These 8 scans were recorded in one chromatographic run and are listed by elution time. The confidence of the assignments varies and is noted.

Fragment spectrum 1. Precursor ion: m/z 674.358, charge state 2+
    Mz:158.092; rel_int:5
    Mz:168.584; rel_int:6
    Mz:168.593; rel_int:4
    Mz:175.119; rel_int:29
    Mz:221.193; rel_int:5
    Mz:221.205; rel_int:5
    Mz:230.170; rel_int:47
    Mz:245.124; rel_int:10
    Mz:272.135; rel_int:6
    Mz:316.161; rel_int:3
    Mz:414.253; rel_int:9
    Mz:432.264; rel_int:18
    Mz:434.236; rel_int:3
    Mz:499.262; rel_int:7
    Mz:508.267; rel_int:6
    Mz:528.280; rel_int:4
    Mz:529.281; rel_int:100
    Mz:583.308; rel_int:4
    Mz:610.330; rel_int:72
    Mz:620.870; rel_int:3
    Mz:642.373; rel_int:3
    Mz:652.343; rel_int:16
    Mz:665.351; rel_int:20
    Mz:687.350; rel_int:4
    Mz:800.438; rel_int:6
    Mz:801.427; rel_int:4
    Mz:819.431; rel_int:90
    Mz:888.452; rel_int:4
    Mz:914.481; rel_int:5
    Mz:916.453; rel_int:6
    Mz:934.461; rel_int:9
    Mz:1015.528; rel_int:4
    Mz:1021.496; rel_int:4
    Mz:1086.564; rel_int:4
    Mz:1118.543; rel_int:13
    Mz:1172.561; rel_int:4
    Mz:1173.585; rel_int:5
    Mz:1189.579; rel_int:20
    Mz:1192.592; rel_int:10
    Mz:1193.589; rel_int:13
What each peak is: [(175.119, "y1 +R"), (434.236, "y4 +TAS"), (819.431, "y8"), (934.461, "y9 +N(+0.98)"), (1021.496, "y10 +S"), (414.253, "b2 +(+229.16)-PS"), (529.281, "b3 +N(+0.98)"), (687.350, "b5 +GT"), (800.438, "b6 +L"), (914.481, "b7 +N"), (1015.528, "b8 +T"), (1086.564, "b9 +A"), (1173.585, "b10 +S"), (158.092, "y1-17"), (245.124, "y2-17"), (316.161, "y3-17"), (801.427, "y8-18"), (916.453, "y9-18"), (665.351, "precursor-18(2+)"), (230.170, "tag ion")]
Ranking:
#1 (+229.16)-PSN(+0.98)GTLNTASR, probability 0.99

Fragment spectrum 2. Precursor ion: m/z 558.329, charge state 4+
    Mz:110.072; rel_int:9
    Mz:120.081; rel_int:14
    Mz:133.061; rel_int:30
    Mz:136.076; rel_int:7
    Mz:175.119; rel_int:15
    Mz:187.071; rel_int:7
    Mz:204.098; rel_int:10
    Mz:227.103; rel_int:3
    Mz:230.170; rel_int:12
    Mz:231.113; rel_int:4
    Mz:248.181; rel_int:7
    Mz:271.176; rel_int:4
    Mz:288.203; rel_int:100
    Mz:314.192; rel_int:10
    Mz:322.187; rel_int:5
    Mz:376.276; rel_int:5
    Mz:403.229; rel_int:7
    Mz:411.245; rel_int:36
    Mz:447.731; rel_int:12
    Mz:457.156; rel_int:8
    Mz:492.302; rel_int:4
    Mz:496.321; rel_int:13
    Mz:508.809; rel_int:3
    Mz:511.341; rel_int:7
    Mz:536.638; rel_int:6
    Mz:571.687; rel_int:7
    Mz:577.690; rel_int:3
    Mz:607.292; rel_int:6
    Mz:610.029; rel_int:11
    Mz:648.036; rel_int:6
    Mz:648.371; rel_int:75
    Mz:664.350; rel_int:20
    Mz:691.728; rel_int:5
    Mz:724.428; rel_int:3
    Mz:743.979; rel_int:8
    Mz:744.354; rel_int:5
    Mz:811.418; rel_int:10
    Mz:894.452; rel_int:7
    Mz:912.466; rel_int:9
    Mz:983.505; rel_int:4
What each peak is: [(175.119, "y1 +R"), (288.203, "y2 +L"), (403.229, "y3 +D"), (744.354, "y6 +PEN(+0.98)"), (508.809, "b7(2+)"), (743.979, "b9(2+) +LK(+229.16)"), (496.321, "b9(3+)"), (571.687, "b11(3+) +PE"), (610.029, "b12(3+) +N(+0.98)"), (648.371, "b13(3+) +D"), (271.176, "y2-17"), (227.103, "internal PE"), (457.156, "internal PEN(+0.98)D"), (136.076, "Y immonium"), (230.170, "tag ion")]
Ranking:
#1 (+229.16)-RPVLTYGLK(+229.16)PEN(+0.98)DLR, probability 0.60

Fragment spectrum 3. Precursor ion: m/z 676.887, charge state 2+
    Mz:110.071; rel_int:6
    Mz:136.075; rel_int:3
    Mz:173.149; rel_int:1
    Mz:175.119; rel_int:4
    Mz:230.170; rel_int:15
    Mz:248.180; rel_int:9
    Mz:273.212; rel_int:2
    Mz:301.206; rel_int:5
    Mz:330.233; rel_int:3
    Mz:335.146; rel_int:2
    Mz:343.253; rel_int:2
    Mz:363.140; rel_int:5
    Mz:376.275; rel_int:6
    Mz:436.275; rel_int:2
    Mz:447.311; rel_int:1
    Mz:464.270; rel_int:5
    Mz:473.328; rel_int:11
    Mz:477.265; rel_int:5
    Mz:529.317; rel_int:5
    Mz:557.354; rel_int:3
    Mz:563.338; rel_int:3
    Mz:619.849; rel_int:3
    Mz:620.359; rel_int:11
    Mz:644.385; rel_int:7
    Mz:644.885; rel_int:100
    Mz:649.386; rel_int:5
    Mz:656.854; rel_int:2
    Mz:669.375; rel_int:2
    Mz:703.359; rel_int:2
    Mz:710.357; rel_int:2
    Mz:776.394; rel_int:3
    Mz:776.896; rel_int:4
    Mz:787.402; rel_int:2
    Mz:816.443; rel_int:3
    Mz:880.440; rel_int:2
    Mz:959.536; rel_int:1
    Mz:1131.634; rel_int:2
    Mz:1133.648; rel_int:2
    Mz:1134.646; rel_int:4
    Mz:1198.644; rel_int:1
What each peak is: none
Ranking: none found

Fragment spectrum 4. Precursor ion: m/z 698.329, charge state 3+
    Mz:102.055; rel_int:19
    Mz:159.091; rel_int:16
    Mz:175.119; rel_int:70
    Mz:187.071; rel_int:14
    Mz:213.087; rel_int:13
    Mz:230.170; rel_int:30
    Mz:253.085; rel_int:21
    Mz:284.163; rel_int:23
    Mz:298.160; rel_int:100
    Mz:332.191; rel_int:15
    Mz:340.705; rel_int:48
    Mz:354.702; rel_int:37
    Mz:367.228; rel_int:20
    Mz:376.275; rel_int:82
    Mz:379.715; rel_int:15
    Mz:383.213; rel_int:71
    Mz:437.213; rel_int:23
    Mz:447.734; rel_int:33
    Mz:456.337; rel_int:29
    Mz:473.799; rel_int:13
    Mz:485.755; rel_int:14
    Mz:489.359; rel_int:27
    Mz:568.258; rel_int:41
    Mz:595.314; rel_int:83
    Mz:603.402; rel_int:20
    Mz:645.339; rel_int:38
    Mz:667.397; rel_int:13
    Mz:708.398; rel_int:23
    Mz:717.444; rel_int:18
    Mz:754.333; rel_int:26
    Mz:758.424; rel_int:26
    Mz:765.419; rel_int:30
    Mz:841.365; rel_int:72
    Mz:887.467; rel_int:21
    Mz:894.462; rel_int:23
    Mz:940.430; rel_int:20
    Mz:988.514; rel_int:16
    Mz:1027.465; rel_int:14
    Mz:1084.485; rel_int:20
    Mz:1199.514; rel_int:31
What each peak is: [(175.119, "y1 +R"), (437.213, "y3 +FD"), (568.258, "y4 +M"), (754.333, "y5 +W"), (841.365, "y6 +S"), (940.430, "y7 +V"), (1027.465, "y8 +S"), (1084.485, "y9 +G"), (1199.514, "y10 +N(+0.98)"), (367.228, "b1 +(+229.16)-H"), (595.314, "b4 +GGN"), (298.160, "b4(2+)"), (708.398, "b5 +L"), (354.702, "b5(2+)"), (765.419, "b6 +G"), (383.213, "b6(2+)"), (894.462, "b7 +E"), (447.734, "b7(2+)"), (187.071, "internal GE"), (102.055, "E immonium"), (159.091, "W immonium"), (230.170, "tag ion")]
Ranking:
#1 (+229.16)-HGGNLGEN(+0.98)GSVSWMFDR, probability 0.99

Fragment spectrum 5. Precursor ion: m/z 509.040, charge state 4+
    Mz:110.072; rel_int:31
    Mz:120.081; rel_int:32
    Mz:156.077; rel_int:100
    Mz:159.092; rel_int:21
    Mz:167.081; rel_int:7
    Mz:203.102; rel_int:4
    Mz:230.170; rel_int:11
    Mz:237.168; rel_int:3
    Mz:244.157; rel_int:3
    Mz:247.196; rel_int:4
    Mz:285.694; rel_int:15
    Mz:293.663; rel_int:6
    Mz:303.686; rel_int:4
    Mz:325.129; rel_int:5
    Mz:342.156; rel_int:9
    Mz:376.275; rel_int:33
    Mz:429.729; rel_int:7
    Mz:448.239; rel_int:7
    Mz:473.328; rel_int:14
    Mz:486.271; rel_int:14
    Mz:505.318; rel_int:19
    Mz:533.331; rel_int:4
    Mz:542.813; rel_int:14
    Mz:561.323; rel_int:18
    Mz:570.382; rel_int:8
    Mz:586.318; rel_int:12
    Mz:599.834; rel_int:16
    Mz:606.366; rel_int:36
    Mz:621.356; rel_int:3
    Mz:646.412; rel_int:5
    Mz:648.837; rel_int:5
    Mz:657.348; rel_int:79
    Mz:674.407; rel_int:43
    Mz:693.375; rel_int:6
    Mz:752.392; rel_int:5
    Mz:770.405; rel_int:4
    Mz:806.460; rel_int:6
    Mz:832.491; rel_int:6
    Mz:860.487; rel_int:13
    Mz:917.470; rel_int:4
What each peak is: [(376.275, "y1 +K(+229.16)"), (505.318, "y2 +E"), (606.366, "y3 +T"), (303.686, "y3(2+)"), (429.729, "b5(2+)"), (486.271, "b6(2+) +L"), (542.813, "b7(2+) +L"), (599.834, "b8(2+) +N"), (657.348, "b9(2+) +D"), (244.157, "y2-18(2+)"), (648.837, "b9-17(2+)"), (230.170, "tag ion")]
Ranking:
#1 (+229.16)-DRVEELLNDITEK(+229.16) as its M+1 isotope, probability 0.99

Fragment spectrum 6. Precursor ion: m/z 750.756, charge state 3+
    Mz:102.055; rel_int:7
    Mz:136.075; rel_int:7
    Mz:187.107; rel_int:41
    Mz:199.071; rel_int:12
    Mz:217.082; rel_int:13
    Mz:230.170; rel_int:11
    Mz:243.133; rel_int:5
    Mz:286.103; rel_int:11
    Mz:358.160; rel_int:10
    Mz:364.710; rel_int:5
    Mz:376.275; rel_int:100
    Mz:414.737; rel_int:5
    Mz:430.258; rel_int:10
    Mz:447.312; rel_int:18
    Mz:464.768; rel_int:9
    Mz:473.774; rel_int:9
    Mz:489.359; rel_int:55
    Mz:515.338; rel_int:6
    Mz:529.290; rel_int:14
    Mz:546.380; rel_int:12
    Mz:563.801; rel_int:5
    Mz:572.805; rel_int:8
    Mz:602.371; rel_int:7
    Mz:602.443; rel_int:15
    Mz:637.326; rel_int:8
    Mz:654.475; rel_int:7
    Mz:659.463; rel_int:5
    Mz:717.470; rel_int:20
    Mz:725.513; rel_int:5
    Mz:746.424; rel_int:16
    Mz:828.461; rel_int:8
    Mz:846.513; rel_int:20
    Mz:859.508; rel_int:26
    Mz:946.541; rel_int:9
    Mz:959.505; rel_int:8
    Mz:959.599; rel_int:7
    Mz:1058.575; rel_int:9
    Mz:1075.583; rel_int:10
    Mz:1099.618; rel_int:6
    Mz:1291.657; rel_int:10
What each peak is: [(376.275, "y1 +K(+229.16)"), (489.359, "y2 +I"), (602.443, "y3 +L"), (717.470, "y4 +N(+0.98)"), (846.513, "y5 +E"), (959.599, "y6 +I"), (515.338, "b3 +(+229.16)-ITA"), (602.371, "b4 +S"), (746.424, "b6 +SG"), (859.508, "b7 +L"), (946.541, "b8 +S"), (1075.583, "b9 +E"), (1291.657, "b11 +SE"), (199.071, "internal SE-18"), (217.082, "internal SE"), (243.133, "internal EI"), (358.160, "internal IEN(+0.98)"), (102.055, "E immonium"), (230.170, "tag ion")]
Ranking:
#1 (+229.16)-ITASSGLSESEIEN(+0.98)LIK(+229.16), probability 0.99

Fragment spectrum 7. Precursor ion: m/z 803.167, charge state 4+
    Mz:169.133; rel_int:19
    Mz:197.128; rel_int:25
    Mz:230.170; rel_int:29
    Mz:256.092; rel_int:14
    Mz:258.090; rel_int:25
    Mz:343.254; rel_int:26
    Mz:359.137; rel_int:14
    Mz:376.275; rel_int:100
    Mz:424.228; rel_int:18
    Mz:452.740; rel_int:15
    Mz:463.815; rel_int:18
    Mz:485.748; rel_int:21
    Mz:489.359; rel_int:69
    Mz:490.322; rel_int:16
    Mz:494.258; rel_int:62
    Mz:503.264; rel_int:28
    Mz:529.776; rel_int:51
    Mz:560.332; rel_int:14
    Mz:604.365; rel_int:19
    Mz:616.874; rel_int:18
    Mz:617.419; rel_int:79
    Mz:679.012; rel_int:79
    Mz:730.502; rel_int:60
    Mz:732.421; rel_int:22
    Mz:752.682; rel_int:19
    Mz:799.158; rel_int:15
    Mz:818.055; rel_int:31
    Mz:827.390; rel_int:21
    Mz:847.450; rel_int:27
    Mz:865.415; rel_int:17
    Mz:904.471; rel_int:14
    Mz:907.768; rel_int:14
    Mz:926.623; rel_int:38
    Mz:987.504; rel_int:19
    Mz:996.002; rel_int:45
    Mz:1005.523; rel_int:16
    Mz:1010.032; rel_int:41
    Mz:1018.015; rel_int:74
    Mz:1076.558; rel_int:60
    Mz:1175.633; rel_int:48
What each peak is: [(376.275, "y1 +K(+229.16)"), (489.359, "y2 +I"), (617.419, "y3 +Q"), (730.502, "y4 +I"), (926.623, "y6 +PV"), (463.815, "y6(2+)"), (1018.015, "y16(2+)"), (343.254, "b1 +(+229.16)-I"), (490.322, "b2 +F"), (604.365, "b3 +N"), (732.421, "b4 +Q"), (847.450, "b5 +D"), (904.471, "b6 +G"), (1005.523, "b7 +T"), (1076.558, "b8 +A"), (1175.633, "b9 +V"), (987.504, "b7-18"), (169.133, "internal VP-28"), (197.128, "internal VP"), (258.090, "internal PC(+57.02)"), (359.137, "internal PC(+57.02)T"), (230.170, "tag ion")]
Ranking:
#1 (+229.16)-IFNQDGTAVPC(+57.02)TVVEAGPC(+57.02)PVIQIK(+229.16) and a calcium ion in place of two protons (+37.947 Da), position not fixed by the fragments, probability 0.90

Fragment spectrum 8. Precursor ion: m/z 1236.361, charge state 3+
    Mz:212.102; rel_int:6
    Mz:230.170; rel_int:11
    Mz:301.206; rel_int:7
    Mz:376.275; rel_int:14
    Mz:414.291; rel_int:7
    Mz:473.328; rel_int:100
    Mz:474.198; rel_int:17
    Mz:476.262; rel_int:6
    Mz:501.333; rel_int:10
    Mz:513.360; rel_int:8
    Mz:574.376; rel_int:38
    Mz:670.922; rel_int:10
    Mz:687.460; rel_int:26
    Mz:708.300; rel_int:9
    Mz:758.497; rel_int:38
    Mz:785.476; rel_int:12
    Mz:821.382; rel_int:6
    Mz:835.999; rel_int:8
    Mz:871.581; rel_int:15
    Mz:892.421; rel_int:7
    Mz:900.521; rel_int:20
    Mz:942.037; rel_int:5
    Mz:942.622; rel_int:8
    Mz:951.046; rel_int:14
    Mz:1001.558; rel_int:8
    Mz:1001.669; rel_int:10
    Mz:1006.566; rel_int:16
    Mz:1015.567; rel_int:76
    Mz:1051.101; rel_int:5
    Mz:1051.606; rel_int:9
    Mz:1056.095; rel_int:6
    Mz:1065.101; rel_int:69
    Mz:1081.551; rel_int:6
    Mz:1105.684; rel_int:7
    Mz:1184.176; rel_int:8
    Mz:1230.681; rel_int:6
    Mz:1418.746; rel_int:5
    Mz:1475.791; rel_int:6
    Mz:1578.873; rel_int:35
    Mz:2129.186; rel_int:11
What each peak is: [(376.275, "y1 +K(+229.16)"), (473.328, "y2 +P"), (574.376, "y3 +T"), (687.460, "y4 +L"), (758.497, "y5 +A"), (871.581, "y6 +I"), (942.622, "y7 +A"), (1105.684, "y8 +Y"), (1578.873, "y12"), (301.206, "b1 +(+229.16)-A"), (414.291, "b2 +L"), (513.360, "b3 +V"), (501.333, "b5(2+) +MK(+229.16)"), (670.922, "b8(2+) +PIE"), (785.476, "b10(2+) +TQ"), (835.999, "b11(2+) +T"), (900.521, "b12(2+) +E"), (951.046, "b13(2+) +T"), (1015.567, "b14(2+) +E"), (2129.186, "b15 +V"), (1065.101, "b15(2+)"), (1418.746, "b21(2+)"), (942.037, "b13-18(2+)"), (1006.566, "b14-18(2+)"), (1056.095, "b15-18(2+)"), (1230.681, "precursor-17(3+)"), (212.102, "internal PN"), (474.198, "internal PNFD"), (708.300, "internal PNFDYA"), (230.170, "tag ion")]
Ranking:
#1 (+229.16)-ALVMK(+229.16)PIETQTETEVPNFDYAIALTPK(+229.16), probability 0.99

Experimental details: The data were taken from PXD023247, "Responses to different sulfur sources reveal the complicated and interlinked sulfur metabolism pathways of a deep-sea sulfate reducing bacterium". Taxonomy: Oceanidesulfovibrio marinus. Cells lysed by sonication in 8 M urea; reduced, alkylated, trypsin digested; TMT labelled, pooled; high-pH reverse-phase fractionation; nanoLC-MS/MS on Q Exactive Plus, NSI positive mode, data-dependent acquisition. Sample details: run type: fraction series; strain: CS1; material: cells. Enzyme: trypsin. Spectra were acquired by HCD fragmentation; the instrument was Q Exactive Plus.